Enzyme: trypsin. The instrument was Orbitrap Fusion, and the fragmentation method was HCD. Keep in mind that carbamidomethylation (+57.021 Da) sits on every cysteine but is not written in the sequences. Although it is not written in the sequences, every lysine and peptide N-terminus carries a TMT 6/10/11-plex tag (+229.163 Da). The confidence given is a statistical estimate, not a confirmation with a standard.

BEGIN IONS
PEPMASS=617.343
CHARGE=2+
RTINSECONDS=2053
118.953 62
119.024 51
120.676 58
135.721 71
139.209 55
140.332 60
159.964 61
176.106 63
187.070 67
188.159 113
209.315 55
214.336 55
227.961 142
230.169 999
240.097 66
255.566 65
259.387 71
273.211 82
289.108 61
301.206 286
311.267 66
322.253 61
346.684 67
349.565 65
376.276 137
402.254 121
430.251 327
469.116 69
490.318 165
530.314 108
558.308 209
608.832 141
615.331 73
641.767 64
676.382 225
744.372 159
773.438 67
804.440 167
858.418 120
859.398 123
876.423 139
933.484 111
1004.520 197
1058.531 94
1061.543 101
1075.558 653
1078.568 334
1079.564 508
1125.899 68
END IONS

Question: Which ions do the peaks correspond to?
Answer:
- intact tag, 230.169
- a1, 273.211
- b1, 301.206
- y1, 376.276
- a2, 402.254
- b2, 430.251
- y2, 490.318
- a3, 530.314
- b3, 558.308
- precursor-NH3++, 608.832
- b4, 615.331
- y4, 676.382
- b5, 744.372
- y5, 804.440
- b6, 858.418
- y6, 933.484

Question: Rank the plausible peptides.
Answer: AEQGENK
ID confidence: 99%